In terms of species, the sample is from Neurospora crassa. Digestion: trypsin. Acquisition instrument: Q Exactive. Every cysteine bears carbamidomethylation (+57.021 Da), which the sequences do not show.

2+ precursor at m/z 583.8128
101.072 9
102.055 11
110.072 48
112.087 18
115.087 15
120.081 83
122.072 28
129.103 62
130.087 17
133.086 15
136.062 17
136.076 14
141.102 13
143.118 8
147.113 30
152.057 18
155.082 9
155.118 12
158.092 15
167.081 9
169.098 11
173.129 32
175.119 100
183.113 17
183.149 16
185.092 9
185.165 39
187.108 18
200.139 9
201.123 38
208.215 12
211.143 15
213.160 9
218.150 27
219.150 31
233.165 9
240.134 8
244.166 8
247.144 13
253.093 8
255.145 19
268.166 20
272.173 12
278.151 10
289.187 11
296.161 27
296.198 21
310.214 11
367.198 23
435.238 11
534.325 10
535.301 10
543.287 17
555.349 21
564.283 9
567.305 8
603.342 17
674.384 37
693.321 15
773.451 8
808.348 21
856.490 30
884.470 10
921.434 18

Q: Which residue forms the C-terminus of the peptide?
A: Arginine, i.e. R.

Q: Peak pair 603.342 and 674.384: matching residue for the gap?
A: With a residue mass of 71.037, alanine (A) matches the gap of 71.042.

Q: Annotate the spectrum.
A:
175.12,y1 +R
603.34,y5
674.38,y6 +A
773.45,y7 +V
213.16,b2 +LV
564.28,b5 +T(ph)VA
158.09,y1-NH3
856.49,y8-H3PO4
296.20,b3-H3PO4
185.17,a2
112.09,imm(R-NH3)

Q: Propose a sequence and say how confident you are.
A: LVT(ph)VATLVDR (0.99)

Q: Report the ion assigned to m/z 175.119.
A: At m/z 175.119: y1, corresponding to the last residue (R), charge 1+.

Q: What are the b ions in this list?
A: b2 and b5.

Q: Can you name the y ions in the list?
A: y1, y5, y6 and y7.